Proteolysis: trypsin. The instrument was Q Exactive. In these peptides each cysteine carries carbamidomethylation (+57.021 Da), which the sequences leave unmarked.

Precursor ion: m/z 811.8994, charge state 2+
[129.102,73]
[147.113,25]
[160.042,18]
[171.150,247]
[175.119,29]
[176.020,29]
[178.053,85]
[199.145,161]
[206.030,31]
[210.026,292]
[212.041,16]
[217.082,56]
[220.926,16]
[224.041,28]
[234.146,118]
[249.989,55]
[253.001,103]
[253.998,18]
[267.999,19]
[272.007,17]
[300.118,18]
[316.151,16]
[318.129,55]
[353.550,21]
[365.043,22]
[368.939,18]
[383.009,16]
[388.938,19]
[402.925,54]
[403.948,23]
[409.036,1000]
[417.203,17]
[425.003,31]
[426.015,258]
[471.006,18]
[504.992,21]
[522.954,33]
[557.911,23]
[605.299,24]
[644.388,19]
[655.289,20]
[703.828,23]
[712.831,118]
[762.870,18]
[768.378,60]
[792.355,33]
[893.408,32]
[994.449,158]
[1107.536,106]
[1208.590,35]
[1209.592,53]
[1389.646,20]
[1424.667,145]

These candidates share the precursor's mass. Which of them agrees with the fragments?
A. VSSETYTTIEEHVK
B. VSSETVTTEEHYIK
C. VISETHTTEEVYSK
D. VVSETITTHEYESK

It's D: VVSETITTHEYESK. Match counts for b and y ions: 1 for A, 1 for B, 4 for C and 12 for D.

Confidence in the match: 0.99
Matched peaks: 147.11 (y1), 234.15 (y2), 655.29 (y5), 792.36 (y6), 893.41 (y7), 994.45 (y8), 1107.54 (y9), 1208.59 (y10), 1424.67 (y12), 712.83 (y12^2), 199.15 (b2), 1389.65 (b12), 129.10 (y1-H2O), 703.83 (y12-H2O^2), 171.15 (a2), 300.12 (internal-SET-H2O), 316.15 (internal-VSE), 318.13 (internal-SET)